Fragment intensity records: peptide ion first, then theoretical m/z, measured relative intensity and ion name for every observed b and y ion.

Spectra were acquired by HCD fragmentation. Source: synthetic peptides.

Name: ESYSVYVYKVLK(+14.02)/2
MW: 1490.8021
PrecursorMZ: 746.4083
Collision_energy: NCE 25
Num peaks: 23
161.1284 8 y1
217.0819 8 b2
274.2125 6 y2
373.2809 5 y3
380.1452 6 b3
463.7891 5 y7++
467.1772 10 b4
501.3759 6 y4
513.3233 5 y8++
556.8394 16 y9++
566.2457 5 b5
638.3710 41 y10++
664.4392 25 y5
681.8870 18 y11++
729.3090 3 b6
763.5076 27 y6
828.3774 1 b7
926.5710 100 y7
1025.6394 28 y8
1112.6714 36 y9
1218.6041 4 b10
1275.7347 9 y10
1331.6882 3 b11

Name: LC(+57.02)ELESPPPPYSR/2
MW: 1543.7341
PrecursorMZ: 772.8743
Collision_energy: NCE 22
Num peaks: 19
262.1510 2 y2
274.1220 13 b2
403.1646 24 b3
407.2163 3 y7++
516.2487 13 b4
522.2671 5 y4
619.3198 8 y5
645.2913 17 b5
716.3726 15 y6
732.3232 28 b6
813.4254 100 y7
829.3760 4 b7
900.4574 49 y8
926.4288 5 b8
1023.4816 3 b9
1029.5000 22 y9
1142.5841 10 y10
1271.6266 10 y11
1283.5977 1 b11

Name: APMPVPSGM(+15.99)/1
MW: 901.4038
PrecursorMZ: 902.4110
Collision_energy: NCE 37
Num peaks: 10
166.0532 14 y1
169.0972 26 b2
223.0747 29 y2
300.1376 13 b3
310.1067 26 y3
397.1904 17 b4
407.1595 100 y4
496.2588 8 b5
506.2279 3 y5
603.2807 5 y6

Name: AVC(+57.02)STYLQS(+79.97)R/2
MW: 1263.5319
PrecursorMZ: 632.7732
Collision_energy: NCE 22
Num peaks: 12
171.1128 23 b2
175.1190 3 y1
331.1435 33 b3
342.1173 9 y2
418.1755 4 b4
519.2231 6 b5
547.7205 100 y8++
597.2546 10 y9++
746.3233 29 y5
847.3710 19 y6
934.4030 46 y7
1094.4336 41 y8

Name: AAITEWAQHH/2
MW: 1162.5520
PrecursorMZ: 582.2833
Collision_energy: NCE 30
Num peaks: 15
143.0815 14 b2
156.0768 23 y1
256.1656 21 b3
293.1357 23 y2
357.2133 17 b4
421.1942 10 y3
454.7041 29 y7++
486.2558 6 b5
492.2314 30 y4
511.2462 40 y8++
546.7647 7 y9++
678.3107 70 y5
807.3533 44 y6
908.4009 100 y7
1021.4850 14 y8

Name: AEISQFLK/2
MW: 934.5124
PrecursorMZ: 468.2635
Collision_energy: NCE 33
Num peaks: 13
147.1128 24 y1
201.0870 78 b2
260.1969 19 y2
311.6816 2 y5++
314.1711 2 b3
368.2236 2 y6++
407.2653 27 y3
535.3239 11 y4
622.3559 100 y5
676.3301 1 b6
735.4399 96 y6
789.4141 1 b7
864.4825 12 y7

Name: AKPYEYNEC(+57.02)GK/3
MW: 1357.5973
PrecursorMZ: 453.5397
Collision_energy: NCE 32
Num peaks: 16
147.1128 21 y1
200.1394 33 b2
204.1343 48 y2
247.1074 11 y4++
295.1526 6 b5++
364.1649 93 y3
460.2554 7 b4
493.2075 56 y4
580.2399 8 y9++
589.2980 24 b5
607.2504 100 y5
644.2874 6 y10++
752.3614 4 b6
770.3138 38 y6
899.3564 18 y7
1062.4197 11 y8

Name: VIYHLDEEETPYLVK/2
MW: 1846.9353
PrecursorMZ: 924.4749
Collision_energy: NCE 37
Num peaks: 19
147.1128 100 y1
213.1598 69 b2
246.1812 84 y2
359.2653 29 y3
513.2820 68 b4
619.3813 100 y5
626.3661 32 b5
720.4291 22 y6
736.8670 14 y12++
741.3930 32 b6
849.4716 15 y7
870.4356 30 b7
978.5142 11 y8
999.4782 32 b8
1128.5208 54 b9
1222.5837 24 y10
1229.5685 48 b10
1335.6678 21 y11
1489.6846 16 b12